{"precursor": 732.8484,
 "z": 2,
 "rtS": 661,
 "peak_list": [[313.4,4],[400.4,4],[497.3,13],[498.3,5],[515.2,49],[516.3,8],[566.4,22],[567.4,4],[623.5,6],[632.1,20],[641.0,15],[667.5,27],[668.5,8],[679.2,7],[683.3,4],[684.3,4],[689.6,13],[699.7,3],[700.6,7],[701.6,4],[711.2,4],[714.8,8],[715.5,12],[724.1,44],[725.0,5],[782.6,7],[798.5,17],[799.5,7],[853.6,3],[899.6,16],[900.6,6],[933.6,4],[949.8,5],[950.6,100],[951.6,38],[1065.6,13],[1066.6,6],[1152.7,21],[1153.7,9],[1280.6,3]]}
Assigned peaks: 566.4: y5, 667.5: y6, 782.6: y7, 853.6: y8, 950.6: y9, 1065.6: y10, 1152.7: y11, 1280.6: y12, 641.0: y12 2+, 689.6: y13 2+, 313.4: b3, 400.4: b4, 515.2: b5, 683.3: b7, 798.5: b8, 899.6: b9, 933.6: y9-NH3, 632.1: y12-H2O 2+, 497.3: b5-H2O, 724.1: prec-H2O 2+, 516.3: b5 M+1, 567.4: y5 M+1, 668.5: y6 M+1, 799.5: b8 M+1, 900.6: b9 M+1, 951.6: y9 M+1, 1066.6: y10 M+1, 1153.7: y11 M+1
Candidate: SPQSDPADTPTNTK[+6.0201], 99%
PTMs: a heavy SILAC label on K14
Molecular formula: C53[13C]6H95N17O26
Backbone bonds with an ion: 9 of 13
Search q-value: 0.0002
Protein's organism: Homo sapiens
Measured neutral mass: 1463.682 Da
Stretches of unproven order: P10-K14

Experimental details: organism=Homo sapiens. Experimental condition: strain: HCT116; material: cells; treatment: anti-FLAG immunoprecipitation (iChIP of p16INK4A locus). The digesting enzyme was trypsin. The peptide ions were fragmented by CID; the mass spectrometer was LTQ Orbitrap Velos. Low-resolution MS/MS; allow 0.5 m/z on fragment masses.